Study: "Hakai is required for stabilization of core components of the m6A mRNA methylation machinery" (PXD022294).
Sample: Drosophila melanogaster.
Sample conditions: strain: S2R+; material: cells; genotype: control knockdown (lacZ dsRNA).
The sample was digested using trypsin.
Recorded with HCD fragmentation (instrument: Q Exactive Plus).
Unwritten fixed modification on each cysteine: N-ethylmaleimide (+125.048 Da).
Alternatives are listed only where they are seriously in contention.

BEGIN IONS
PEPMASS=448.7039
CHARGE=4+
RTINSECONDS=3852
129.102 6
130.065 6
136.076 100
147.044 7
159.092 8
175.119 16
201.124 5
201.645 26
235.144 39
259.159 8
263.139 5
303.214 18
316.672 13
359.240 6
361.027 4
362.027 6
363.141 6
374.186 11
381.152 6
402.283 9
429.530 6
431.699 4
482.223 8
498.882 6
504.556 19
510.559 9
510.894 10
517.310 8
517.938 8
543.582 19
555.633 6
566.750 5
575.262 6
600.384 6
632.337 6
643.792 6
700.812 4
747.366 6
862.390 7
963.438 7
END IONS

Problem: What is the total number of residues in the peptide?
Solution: Its length is 14 residues.

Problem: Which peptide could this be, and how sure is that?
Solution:
1. YVENHWTDDDDVKR - 0.99

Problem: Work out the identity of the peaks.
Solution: 136.076 is immonium Y | 235.144 is a2 | 201.645 is y3^2 | 543.582 is y13^3 | 303.214 is y2 | 175.119 is y1 | 316.672 is y5^2 | 374.186 is y6^2 | 510.894 is y12^3 13C | 402.283 is y3 | 510.559 is y12^3 | 517.310 is y4 | 259.159 is y4^2 | 159.092 is immonium W | 482.223 is y8^2 | 963.438 is y8 | 862.390 is y7 | 747.366 is y6 | 632.337 is y5 | 575.262 is y9^2 | 643.792 is y10^2 | 429.530 is y10^3 | 363.141 is internal-ENH-H2O | 381.152 is internal-ENH | 566.750 is y9-NH3^2 | 263.139 is b2 | 700.812 is y11^2 | 431.699 is y7^2

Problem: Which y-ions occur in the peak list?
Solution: y1, y2, y3, y4, y5, y6, y7, y8, y9, y10, y11, y12 and y13.

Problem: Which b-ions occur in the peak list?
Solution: b2.

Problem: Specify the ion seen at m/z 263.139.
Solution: You are looking at b2 at m/z 263.139, which corresponds to the first 2 residues (YV), charge 1+.